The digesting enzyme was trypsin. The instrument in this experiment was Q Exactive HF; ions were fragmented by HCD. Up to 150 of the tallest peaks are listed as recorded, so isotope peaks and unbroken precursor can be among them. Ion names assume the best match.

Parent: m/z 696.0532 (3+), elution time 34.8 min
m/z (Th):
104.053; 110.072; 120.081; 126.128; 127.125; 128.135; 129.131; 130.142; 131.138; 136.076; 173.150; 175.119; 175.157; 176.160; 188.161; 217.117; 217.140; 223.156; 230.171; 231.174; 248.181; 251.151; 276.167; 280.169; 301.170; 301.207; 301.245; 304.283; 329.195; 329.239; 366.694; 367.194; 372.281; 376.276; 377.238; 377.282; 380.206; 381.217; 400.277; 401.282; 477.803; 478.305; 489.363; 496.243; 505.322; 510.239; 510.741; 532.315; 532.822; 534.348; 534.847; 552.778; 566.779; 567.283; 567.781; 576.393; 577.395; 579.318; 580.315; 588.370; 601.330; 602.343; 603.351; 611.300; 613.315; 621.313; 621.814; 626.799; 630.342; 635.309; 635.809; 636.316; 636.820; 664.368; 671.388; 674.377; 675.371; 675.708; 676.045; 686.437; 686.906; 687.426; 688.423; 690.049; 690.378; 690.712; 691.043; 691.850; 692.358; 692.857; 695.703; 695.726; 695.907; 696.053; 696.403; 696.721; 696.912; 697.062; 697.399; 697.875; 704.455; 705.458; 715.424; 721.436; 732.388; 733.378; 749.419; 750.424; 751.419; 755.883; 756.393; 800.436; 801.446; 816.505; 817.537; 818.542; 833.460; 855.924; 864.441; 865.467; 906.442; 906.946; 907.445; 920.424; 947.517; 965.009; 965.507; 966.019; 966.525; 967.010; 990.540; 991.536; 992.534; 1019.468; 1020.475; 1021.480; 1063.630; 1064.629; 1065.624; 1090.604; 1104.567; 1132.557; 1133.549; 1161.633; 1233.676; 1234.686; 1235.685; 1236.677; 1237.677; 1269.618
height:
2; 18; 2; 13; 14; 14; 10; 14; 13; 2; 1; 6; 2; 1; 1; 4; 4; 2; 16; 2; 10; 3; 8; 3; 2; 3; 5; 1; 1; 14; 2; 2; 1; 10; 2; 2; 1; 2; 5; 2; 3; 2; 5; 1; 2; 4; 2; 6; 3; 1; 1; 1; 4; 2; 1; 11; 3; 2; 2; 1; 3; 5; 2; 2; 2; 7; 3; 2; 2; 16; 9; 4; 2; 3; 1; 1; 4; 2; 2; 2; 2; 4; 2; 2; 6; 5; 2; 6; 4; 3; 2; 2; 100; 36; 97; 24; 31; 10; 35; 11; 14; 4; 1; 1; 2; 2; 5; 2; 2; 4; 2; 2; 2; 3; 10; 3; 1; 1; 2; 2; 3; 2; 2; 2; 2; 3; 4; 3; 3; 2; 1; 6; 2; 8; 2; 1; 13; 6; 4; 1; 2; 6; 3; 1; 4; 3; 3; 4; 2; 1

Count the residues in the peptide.
13 residues long.

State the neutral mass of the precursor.
2085.138 Da, where the mass equals 3 times (m/z − 1.00728).

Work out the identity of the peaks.
y1 376.276, y2 489.363, y3 576.393, y4 704.455, y5 817.537, y6++ 477.803, y7++ 534.348, b3 630.342, b6 1019.468, b6++ 510.239, b7 1132.557, b7++ 566.779, b8 1269.618, b8++ 635.309, b9++ 691.850, b10++ 755.883, y4-H2O 686.437, y4-NH3 687.426, b3-NH3 613.315, b8-NH3++ 626.799, a3 602.343, a7 1104.567, parent-H2O+++ 690.049, parent-NH3+++ 690.378, parent+++ 696.053, immonium M 104.053, immonium H 110.072, intact tag 230.171, reporter ion 126.128, reporter ion 127.125, reporter ion 128.135, reporter ion 129.131, reporter ion 130.142, reporter ion 131.138, intact tag M+1 231.174, y1 M+1 377.282, y6++ M+1 478.305, b6++ M+1 510.741, y7++ M+1 534.847, b7++ M+1 567.283, b7++ M+2 567.781, y3 M+1 577.395, a3 M+1 603.351, b8++ M+1 635.809, b8++ M+2 636.316, b8++ M+3 636.820, parent-NH3+++ M+1 690.712, parent-NH3+++ M+2 691.043, b9++ M+1 692.358, b9++ M+2 692.857, y4 M+1 705.458, y5 M+1 818.542, b6 M+1 1020.475, b6 M+2 1021.480

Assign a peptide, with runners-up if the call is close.
[TMT6plex]-ERDEMEIHLQSLK[TMT6plex]
Reliability: confident, 99%
Not ruled out: nothing close

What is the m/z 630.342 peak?
m/z 630.342 is b3: the first 3 residues (ERD), charge 1+.